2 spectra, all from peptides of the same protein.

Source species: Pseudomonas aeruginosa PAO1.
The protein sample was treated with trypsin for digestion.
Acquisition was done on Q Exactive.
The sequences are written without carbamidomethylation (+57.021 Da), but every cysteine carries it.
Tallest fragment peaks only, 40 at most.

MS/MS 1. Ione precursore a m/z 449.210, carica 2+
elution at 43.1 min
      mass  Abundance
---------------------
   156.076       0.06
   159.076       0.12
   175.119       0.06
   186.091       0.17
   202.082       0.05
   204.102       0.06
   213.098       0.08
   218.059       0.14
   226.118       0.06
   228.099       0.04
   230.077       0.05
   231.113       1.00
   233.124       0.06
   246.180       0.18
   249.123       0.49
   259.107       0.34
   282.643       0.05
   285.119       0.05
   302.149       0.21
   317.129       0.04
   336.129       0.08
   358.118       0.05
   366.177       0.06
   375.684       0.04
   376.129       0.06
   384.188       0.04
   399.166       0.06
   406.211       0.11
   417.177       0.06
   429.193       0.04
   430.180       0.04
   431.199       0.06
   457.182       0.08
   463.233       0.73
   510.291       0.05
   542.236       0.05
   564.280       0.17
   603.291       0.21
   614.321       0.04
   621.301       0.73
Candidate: EFGTGCVK
Estimated probability: 99%
Peaks accounted for: 621.301 is y6; 463.233 is y4; 249.123 is a2; 259.107 is b2-H2O; 603.291 is y6-H2O; 302.149 is y6-H2O++; 246.180 is y2; 564.280 is y5; 218.059 is internal GC; 159.076 is internal GT; 406.211 is y3; 417.177 is b4-H2O; 376.129 is internal GTGC; 282.643 is y5++; 375.684 is y7-H2O++; 317.129 is internal GCV

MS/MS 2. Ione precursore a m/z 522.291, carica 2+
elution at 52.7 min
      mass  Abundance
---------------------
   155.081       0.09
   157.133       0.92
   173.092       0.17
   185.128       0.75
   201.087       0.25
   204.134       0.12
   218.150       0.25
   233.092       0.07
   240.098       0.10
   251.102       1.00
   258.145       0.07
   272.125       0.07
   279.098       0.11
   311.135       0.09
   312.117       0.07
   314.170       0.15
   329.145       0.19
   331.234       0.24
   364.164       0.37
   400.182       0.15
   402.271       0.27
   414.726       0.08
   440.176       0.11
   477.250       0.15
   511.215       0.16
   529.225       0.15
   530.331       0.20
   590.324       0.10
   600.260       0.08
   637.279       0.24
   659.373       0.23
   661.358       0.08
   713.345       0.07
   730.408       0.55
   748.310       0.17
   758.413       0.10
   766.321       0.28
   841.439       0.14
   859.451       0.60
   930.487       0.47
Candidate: LAEAEQALAK
Estimated probability: 99%
Peaks accounted for: 157.133 is a2; 185.128 is b2; 859.451 is y8; 730.408 is y7; 930.487 is y9; 402.271 is y4; 218.150 is y2; 201.087 is internal AE; 331.234 is y3; 659.373 is y6; 530.331 is y5; 329.145 is internal AEQ; 173.092 is internal AE-CO; 400.182 is internal AEQA; 314.170 is b3; 841.439 is y8-H2O; 311.135 is internal AEQ-H2O; 272.125 is internal AEA; 713.345 is b7
Probable second peptide in the scan: DYECLCGK (2+, m/z 522.71): 204.134 is y2; 279.098 is b2; 364.164 is y3; 477.250 is y4; 637.279 is y5; 766.321 is y6

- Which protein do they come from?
  Valine--tRNA ligase (valS, Q9HXH0).

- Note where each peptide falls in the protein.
  EFGTGCVK (267-274), LAEAEQALAK (930-939).

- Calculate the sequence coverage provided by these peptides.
  18 of its 950 residues (2%).